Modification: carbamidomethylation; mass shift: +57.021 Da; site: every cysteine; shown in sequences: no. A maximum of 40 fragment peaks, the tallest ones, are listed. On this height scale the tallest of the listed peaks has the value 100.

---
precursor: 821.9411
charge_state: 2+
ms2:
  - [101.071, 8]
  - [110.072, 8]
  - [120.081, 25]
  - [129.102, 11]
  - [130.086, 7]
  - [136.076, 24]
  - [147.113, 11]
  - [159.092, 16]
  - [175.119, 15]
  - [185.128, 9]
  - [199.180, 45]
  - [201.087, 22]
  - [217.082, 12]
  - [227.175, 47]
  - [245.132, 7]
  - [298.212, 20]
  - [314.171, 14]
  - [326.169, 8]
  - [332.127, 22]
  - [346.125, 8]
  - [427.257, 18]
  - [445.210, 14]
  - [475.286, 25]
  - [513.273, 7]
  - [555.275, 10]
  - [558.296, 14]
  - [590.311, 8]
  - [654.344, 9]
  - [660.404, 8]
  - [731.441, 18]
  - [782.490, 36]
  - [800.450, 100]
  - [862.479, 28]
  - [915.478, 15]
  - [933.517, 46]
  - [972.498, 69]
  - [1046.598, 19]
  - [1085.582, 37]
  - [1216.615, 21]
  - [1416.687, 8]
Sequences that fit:
1) LLAEMLGDPLDTQVK [0.99]
Mods: none | Elemental formula: C72H123N17O24S | Calculated monoisotopic mass: 1641.8648 Da | Share of listed intensity explained: 69% | Backbone bonds with an ion: 10 of 14 | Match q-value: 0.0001 | Neutral mass: 1641.868 Da | Order taken from the database: P9-L10, T12-V14
Peak labels: 800.450 y7 | 972.498 y9 | 227.175 b2 | 199.180 a2 | 1085.582 y10 | 475.286 y4 | 201.087 internal AE | 332.127 internal AEM | 1216.615 y11 | 298.212 b3 | 427.257 b4 | 915.478 y8 | 445.210 internal LAEM | 558.296 b5 | 314.171 internal LAE | 217.082 internal DT | 129.102 y1-H2O | 147.113 y1 | 555.275 internal PLDTQ | 654.344 internal PLDTQV | 185.128 internal LA | 326.169 internal DPL | 101.071 Q immonium | 590.311 y5 | 1416.687 y13 | 245.132 internal ML | 130.086 y1-NH3

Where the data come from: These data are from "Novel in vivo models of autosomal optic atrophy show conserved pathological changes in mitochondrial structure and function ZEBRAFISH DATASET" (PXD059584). The sample was prepared from Danio rerio. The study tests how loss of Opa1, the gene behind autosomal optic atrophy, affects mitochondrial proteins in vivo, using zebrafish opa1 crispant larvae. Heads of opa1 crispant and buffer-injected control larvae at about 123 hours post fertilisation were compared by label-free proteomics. Sample details: material: larval heads. Proteins were subjected to digestion with trypsin. The instrument was Q Exactive. The peak lists were processed by MaxQuant, which moves fragments of known charge to their 1+ m/z.